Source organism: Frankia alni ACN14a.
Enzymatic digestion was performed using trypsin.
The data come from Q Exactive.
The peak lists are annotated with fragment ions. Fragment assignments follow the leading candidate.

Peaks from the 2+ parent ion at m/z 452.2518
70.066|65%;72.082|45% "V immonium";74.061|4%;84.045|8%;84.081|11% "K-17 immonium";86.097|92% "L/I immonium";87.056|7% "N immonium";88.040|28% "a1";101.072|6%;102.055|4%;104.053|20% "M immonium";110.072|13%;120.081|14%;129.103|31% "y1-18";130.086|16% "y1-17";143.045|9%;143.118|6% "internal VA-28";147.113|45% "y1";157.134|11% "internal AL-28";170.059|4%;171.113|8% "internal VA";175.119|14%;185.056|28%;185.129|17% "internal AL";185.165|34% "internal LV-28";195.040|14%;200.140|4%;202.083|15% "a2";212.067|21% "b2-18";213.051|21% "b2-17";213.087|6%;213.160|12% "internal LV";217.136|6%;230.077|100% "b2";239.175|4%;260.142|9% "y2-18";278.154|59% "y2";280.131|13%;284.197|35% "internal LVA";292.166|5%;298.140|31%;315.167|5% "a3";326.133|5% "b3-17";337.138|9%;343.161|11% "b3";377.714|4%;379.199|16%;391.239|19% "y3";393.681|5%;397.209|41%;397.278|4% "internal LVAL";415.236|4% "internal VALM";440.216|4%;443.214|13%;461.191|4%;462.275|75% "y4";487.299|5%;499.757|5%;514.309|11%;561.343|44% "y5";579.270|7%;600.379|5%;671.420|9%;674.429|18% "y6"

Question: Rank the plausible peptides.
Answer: DNLVALMK [near certain]

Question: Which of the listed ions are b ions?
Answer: b2 and b3.